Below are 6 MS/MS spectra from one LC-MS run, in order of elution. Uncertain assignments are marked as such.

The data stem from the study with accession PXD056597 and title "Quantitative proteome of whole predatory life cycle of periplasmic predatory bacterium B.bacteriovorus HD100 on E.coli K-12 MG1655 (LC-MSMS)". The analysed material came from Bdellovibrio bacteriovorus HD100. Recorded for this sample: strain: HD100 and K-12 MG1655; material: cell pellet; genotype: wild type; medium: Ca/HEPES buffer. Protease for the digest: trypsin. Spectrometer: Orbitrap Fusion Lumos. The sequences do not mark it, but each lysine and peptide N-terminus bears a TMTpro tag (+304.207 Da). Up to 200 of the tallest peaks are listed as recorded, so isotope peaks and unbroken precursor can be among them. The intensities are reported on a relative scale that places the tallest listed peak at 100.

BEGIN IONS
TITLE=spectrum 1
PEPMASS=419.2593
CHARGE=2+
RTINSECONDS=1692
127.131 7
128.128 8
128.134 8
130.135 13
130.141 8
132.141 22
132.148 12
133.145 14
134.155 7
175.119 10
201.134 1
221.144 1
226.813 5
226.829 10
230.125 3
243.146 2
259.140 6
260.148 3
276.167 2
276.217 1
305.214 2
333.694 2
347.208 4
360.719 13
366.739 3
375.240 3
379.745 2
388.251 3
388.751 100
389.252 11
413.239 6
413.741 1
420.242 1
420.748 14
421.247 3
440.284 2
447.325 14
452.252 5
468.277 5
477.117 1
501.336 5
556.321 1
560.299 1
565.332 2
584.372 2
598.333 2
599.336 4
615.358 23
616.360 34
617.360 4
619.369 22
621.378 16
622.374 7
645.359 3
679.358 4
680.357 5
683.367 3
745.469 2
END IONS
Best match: unknown

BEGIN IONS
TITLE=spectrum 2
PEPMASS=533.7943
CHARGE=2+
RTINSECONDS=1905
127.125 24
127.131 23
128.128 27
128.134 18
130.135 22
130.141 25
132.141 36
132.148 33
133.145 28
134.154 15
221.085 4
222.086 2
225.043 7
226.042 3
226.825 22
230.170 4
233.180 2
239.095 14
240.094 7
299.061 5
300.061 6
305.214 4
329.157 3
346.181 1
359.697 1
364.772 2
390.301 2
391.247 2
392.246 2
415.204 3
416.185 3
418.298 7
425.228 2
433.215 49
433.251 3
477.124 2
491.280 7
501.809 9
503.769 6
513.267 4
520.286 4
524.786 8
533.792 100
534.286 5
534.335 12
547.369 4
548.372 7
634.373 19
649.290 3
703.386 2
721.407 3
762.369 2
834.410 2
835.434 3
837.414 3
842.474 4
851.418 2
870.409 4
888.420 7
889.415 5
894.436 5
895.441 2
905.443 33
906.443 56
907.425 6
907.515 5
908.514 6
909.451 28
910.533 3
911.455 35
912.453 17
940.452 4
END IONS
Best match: LTDSNGR
Chance of being right: 45%
Close rivals: anything else (55%)
What each peak is:
127.125 tag reporter
127.131 tag reporter
128.128 tag reporter
128.134 tag reporter
130.135 tag reporter
130.141 tag reporter
132.141 tag reporter
132.148 tag reporter
133.145 tag reporter
134.154 tag reporter
305.214 tag ion
329.157 y3-NH3
346.181 y3
390.301 a1
415.204 y4-H2O
416.185 y4-NH3
418.298 b1
433.215 y4
524.786 precursor-H2O++
533.792 precursor++
634.373 b3
649.290 y6
721.407 b4

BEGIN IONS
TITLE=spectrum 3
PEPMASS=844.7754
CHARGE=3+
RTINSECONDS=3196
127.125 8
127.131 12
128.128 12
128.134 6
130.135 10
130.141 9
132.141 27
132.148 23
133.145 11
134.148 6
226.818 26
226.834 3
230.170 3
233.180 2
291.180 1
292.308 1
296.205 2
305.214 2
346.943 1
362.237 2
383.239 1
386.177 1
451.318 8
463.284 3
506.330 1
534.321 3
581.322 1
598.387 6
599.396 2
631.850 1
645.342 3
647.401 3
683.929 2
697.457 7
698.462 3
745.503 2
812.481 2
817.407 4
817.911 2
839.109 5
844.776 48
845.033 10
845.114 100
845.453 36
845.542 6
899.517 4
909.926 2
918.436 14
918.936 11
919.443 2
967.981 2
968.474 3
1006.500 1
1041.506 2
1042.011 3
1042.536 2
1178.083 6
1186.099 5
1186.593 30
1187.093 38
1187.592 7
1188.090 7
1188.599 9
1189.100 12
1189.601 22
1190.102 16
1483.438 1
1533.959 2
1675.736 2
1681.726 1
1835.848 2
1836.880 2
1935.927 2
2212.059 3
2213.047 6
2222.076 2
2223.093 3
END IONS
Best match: GTAIGNRGEENTESDVFK
Chance of being right: 99%
Mass error: -2.7 ppm | Intensity explained: 63% | Taxon: Bdellovibrio bacteriovorus
What each peak is:
127.125 tag reporter
127.131 tag reporter
128.128 tag reporter
128.134 tag reporter
130.135 tag reporter
130.141 tag reporter
132.141 tag reporter
132.148 tag reporter
133.145 tag reporter
134.148 tag reporter
291.180 y2-NH3++
305.214 tag ion
362.237 b1
451.318 y1
463.284 b2
506.330 a3
534.321 b3
598.387 y2
599.396 y2 isotope
645.342 b10++
647.401 b4
697.457 y3
698.462 y3 isotope
812.481 y4
817.407 b13++
817.911 b13++ isotope
839.109 precursor-NH3+++
844.776 precursor+++
845.114 precursor+++ isotope
845.453 precursor+++ 2nd isotope
899.517 y5
909.926 b15-NH3++
918.436 b15++
918.936 b15++ isotope
919.443 b15++ 2nd isotope
967.981 b16++
968.474 b16++ isotope
1041.506 b17++
1042.011 b17++ isotope
1835.848 b15

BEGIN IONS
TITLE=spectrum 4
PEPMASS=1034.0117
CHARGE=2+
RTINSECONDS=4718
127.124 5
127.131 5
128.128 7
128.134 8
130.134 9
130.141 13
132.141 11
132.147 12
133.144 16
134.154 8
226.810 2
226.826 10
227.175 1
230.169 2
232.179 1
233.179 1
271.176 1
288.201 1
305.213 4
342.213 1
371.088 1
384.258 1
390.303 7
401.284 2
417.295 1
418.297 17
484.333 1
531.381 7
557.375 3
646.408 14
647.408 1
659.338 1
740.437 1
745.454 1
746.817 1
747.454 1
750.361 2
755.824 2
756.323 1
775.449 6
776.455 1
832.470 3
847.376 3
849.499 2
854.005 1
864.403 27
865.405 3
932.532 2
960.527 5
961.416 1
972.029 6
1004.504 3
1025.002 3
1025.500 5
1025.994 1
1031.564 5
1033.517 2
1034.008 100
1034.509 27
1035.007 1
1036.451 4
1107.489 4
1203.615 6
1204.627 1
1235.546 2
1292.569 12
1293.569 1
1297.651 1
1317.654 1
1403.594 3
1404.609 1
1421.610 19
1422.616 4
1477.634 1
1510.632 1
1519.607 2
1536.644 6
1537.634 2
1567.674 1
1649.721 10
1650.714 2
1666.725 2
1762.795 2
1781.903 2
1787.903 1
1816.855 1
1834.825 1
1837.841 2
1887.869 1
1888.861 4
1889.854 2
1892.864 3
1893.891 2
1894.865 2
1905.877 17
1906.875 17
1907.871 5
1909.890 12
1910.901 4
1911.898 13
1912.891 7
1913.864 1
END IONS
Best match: unassigned

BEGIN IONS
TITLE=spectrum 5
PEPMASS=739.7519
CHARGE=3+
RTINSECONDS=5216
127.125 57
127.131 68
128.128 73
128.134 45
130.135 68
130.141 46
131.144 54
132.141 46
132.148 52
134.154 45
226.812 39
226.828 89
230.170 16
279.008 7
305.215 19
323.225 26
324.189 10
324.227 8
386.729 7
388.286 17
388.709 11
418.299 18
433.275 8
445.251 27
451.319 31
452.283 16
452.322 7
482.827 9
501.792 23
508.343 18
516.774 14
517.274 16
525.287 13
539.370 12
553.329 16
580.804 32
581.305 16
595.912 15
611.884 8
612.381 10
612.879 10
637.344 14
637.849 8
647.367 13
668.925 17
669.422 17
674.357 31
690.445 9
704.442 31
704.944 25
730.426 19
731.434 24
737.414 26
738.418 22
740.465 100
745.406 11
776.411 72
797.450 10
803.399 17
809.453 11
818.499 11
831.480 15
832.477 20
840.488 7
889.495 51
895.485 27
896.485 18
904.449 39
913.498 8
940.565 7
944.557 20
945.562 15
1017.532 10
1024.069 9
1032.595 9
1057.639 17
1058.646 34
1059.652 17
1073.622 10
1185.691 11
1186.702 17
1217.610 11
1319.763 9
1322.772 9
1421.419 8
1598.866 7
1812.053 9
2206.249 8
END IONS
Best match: FVADASHQLLTPLTIMR
Chance of being right: 95%
Mass error: +1.2 ppm | Intensity explained: 44% | Taxon: Bdellovibrio bacteriovorus
What each peak is:
127.125 tag reporter
127.131 tag reporter
128.128 tag reporter
128.134 tag reporter
130.135 tag reporter
130.141 tag reporter
131.144 tag reporter
132.141 tag reporter
132.148 tag reporter
134.154 tag reporter
305.215 tag ion
452.283 b1
516.774 b7++
517.274 b7++ isotope
580.804 b8++
581.305 b8++ isotope
637.344 b9++
637.849 b9++ isotope
730.426 y6
737.414 b4
738.418 b4 isotope
831.480 y7
895.485 b6
896.485 b6 isotope
944.557 y8
945.562 y8 isotope
1057.639 y9
1185.691 y10
1322.772 y11

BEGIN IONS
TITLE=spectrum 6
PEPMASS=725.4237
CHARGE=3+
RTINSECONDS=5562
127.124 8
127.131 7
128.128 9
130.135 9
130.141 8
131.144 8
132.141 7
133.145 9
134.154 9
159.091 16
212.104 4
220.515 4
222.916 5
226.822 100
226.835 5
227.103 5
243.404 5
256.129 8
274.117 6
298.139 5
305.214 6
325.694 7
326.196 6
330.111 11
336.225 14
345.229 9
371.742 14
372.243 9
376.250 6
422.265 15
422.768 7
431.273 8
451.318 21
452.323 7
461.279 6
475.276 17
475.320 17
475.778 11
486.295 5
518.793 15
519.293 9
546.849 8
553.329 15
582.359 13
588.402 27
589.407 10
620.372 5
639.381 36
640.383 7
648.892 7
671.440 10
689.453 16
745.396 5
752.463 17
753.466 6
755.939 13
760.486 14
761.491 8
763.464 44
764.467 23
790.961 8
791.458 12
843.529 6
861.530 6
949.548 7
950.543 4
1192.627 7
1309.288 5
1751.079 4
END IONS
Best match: TFPLWSSSLVLGMK
Chance of being right: 98%
Mass error: +1.2 ppm | Intensity explained: 37% | Taxon: Bdellovibrio bacteriovorus
What each peak is:
127.124 tag reporter
127.131 tag reporter
128.128 tag reporter
130.135 tag reporter
130.141 tag reporter
131.144 tag reporter
132.141 tag reporter
133.145 tag reporter
134.154 tag reporter
159.091 W immonium
305.214 tag ion
451.318 y1
452.323 y1 isotope
553.329 b2
582.359 y2
639.381 y3
640.383 y3 isotope
752.463 y4
753.466 y4 isotope
763.464 b4
764.467 b4 isotope
949.548 b5
1192.627 b8-H2O